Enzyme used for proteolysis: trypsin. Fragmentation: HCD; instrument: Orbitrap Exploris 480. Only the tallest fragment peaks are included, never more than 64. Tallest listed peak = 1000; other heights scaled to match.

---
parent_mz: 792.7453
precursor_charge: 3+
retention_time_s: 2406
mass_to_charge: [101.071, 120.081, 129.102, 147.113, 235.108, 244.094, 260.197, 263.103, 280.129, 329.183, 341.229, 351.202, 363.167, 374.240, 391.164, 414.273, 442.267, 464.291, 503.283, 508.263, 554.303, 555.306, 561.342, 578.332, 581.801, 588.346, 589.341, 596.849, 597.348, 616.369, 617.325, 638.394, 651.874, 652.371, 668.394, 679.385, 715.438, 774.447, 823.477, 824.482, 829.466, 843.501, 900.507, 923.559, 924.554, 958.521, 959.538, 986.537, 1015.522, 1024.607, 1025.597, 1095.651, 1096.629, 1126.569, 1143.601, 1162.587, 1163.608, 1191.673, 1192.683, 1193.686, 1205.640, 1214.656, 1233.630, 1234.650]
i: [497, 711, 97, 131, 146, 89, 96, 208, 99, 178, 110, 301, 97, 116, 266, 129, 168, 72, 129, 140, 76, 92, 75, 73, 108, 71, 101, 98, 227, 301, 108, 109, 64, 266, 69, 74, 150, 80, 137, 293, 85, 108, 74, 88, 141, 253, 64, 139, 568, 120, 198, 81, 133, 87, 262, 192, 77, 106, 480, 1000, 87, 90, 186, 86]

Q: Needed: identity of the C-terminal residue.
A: K = lysine.

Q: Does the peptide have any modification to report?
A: None to report.

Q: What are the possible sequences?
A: ALRPLSFDDFAGQDQVLENLK
Estimated confidence: almost certain
Alternatives: none found

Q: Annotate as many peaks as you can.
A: 120.081 Imm-F | 1015.522 b9 | 101.071 Imm-Q | 616.369 y5 | 391.164 int DFAG | 1143.601 y10 | 958.521 y8 | 1162.587 b10 | 1233.630 b11 | 715.438 y6 | 508.263 b9++ | 147.113 y1 | 503.283 y4 | 374.240 y3 | 341.229 b3 | 638.394 b6 | 617.325 b11++ | 843.501 y7 | 581.801 b10++ | 129.102 y1-H2O | 260.197 y2 | 1214.656 y11 | 1126.569 y10-NH3 | 1205.640 a11 | 900.507 b8

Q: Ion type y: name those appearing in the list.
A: y1, y2, y3, y4, y5, y6, y7, y8, y10 and y11.

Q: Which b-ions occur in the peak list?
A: b3, b6, b8, b9, b10 and b11.